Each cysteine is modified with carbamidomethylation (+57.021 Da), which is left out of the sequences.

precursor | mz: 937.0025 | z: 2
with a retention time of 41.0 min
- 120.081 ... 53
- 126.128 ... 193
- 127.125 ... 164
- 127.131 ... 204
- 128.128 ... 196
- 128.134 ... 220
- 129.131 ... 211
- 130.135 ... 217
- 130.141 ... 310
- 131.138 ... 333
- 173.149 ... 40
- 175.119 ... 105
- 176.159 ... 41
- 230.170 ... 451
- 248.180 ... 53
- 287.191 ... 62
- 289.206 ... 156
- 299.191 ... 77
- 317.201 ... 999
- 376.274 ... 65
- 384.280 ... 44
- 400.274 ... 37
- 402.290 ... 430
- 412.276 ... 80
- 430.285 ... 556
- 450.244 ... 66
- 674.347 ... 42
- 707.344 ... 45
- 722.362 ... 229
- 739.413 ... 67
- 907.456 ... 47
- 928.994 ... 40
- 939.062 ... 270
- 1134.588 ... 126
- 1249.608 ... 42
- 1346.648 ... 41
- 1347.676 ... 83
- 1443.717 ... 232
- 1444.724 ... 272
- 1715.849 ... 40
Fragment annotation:
120.081 → Imm-F
175.119 → y1
450.244 → y3
707.344 → y5
722.362 → y12++
907.456 → y7
1134.588 → y9
1249.608 → y10
1443.717 → y12
1444.724 → y12 isotope
Best candidate: TKSIPPDNLSIQEFQR
Probability correct: 0.90
Modifications: none
Precursor error: +8.7 ppm
Matched intensity: 18%
Bonds covered: 7 of 15
Measured neutral mass: 1871.990 Da
Order taken from the database: T1-I4, N8-L9, S10-I11, Q12-E13, F14-Q15

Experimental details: The sample comes from Homo sapiens. Conditions of this sample: strain: U1810; material: lung cancer cell line cells; time: 32 h after transfection; method: TMT-10plex, HiRIEF, Q Exactive. Ion dissociation was performed by HCD.